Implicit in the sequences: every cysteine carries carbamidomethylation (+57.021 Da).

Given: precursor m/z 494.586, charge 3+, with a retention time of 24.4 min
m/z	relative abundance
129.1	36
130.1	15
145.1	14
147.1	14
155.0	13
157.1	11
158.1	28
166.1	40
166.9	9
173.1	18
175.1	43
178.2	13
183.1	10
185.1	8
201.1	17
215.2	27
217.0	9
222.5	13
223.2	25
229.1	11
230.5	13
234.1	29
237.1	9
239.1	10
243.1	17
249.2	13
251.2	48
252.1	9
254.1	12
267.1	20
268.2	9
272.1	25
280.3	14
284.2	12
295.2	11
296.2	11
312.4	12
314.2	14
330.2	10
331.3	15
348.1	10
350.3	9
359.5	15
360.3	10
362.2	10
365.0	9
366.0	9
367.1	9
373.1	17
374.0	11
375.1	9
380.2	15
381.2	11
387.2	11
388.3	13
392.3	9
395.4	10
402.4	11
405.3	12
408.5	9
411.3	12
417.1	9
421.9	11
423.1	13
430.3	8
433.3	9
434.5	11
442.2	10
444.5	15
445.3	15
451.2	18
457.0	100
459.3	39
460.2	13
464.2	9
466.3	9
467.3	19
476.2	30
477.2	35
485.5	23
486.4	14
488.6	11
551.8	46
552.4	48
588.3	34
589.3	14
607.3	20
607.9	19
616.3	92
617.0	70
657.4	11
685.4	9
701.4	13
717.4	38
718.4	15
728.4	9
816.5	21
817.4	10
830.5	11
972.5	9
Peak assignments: 175.1 (y(1)); 331.3 (y(2)); 166.1 (y(2)²⁺); 551.8 (y(9)²⁺); 616.3 (y(10)²⁺); 457.0 (y(11)³⁺); 251.2 (b(2)); 380.2 (b(3)); 223.2 (a(2))
Possible identities:
#1 LHELAAEEEERR | 99%
Calculated monoisotopic mass: 1480.7270 Da | Bonds covered: 5 of 11 | Source protein: Protein arginine methyltransferase NDUFAF7 (Tb07.28B13.750, Q57WE9) | Position in protein: 45-56 | Protein's organism: Trypanosoma brucei

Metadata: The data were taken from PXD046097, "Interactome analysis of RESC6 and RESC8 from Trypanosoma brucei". The biological material was derived from Trypanosoma brucei. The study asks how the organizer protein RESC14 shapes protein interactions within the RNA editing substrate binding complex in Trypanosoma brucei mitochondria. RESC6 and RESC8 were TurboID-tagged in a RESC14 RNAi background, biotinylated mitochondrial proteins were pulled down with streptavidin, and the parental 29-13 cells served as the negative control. Protease for the digest: trypsin. Precursors were fragmented using HCD; instrument: Orbitrap Fusion Lumos. Fragment masses are of low resolution, good to about 0.5 m/z.